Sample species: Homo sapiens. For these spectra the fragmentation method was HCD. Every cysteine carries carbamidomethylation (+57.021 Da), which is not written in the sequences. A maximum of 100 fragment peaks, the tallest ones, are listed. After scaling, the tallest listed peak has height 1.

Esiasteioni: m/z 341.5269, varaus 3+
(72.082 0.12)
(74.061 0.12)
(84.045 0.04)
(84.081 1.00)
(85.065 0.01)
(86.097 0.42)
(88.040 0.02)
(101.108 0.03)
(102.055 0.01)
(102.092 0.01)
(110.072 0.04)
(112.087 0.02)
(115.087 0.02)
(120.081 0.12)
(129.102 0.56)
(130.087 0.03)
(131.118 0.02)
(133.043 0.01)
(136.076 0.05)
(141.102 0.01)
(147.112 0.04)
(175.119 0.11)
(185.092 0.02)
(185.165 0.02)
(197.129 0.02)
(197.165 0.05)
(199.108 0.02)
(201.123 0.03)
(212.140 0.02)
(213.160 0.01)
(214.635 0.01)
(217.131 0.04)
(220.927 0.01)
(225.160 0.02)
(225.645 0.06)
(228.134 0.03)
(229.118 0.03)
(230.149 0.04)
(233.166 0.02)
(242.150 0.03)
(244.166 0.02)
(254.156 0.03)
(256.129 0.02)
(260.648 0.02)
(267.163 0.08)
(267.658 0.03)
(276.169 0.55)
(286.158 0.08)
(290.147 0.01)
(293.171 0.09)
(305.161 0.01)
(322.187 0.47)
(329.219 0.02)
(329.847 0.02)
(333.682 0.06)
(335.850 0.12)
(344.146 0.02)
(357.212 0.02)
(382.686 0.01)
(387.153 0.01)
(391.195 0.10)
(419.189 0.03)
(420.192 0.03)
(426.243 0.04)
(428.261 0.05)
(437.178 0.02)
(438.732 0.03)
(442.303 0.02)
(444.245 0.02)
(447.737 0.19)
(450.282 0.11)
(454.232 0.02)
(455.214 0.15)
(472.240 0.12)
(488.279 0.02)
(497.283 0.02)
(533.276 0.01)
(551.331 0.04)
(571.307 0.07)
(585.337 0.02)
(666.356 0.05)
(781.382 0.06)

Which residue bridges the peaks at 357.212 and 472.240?
Gap: 115.028 | Match: aspartate (D) | Residue mass: 115.027

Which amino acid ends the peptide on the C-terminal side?
That is arginine (R).

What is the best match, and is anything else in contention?
KLDDTKFR (99%)

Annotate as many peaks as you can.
{"74.061": "immonium T", "84.081": "immonium K-17", "86.097": "immonium L/I", "88.040": "immonium D", "101.108": "a1", "112.087": "immonium R-17", "120.081": "immonium F", "175.119": "y1", "201.123": "internal LD-28", "212.140": "internal TK-18", "217.131": "y3-17(2+)", "225.160": "b2-17", "225.645": "y3(2+)", "229.118": "internal LD", "230.149": "internal TK", "267.163": "y4-18(2+)", "267.658": "y4-17(2+)", "276.169": "y4(2+)", "305.161": "y2-17", "322.187": "y2", "329.219": "a3", "333.682": "y5(2+)", "335.850": "prec-17(3+)", "344.146": "internal LDD", "357.212": "b3", "382.686": "y6-17(2+)", "391.195": "y6(2+)", "438.732": "y7-18(2+)", "444.245": "a4", "447.737": "y7(2+)", "450.282": "y3", "454.232": "b4-18", "455.214": "b4-17", "472.240": "b4", "551.331": "y4", "666.356": "y5", "781.382": "y6"}